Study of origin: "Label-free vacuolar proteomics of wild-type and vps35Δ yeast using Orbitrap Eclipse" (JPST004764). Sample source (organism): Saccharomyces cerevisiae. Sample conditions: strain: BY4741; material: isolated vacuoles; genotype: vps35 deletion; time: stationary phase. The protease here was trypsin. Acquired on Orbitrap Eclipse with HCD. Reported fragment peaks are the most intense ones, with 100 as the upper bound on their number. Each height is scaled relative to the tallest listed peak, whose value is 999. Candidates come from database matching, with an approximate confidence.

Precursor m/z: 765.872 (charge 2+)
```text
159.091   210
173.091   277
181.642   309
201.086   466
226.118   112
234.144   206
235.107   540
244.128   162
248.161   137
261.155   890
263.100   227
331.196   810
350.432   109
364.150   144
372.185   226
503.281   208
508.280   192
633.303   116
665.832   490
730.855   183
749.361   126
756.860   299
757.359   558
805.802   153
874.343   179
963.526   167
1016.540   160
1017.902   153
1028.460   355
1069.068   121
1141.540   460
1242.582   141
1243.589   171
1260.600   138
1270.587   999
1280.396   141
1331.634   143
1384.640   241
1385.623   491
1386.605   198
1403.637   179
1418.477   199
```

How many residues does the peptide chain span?
A total of 13 residues.

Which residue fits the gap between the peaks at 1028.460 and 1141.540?
The peaks are 113.080 apart, matching leucine or isoleucine (L/I) with residue mass 113.084.

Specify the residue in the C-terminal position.
That is lysine (K).

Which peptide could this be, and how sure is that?
AEAEDLRNELENK (98%)

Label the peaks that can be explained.
261.155 y2+ | 503.281 y4+ | 508.280 y8++ | 665.832 y11++ | 201.086 b2+ | 1028.460 b9+ | 1141.540 b10+ | 1270.587 b11+ | 1384.640 b12+ | 372.185 y3-H2O+ | 1242.582 y10-NH3+ | 173.091 a2+ | 244.128 a3+ | 756.860 precursor-H2O++ | 757.359 precursor-NH3++ | 1243.589 y10-NH3+ iso1

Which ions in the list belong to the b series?
b2, b9, b10, b11 and b12.

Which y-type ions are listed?
y2, y4, y8 and y11.

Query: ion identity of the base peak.
The peak at m/z 1270.587 is b11+: the first 11 residues (AEAEDLRNELE), charge 1+.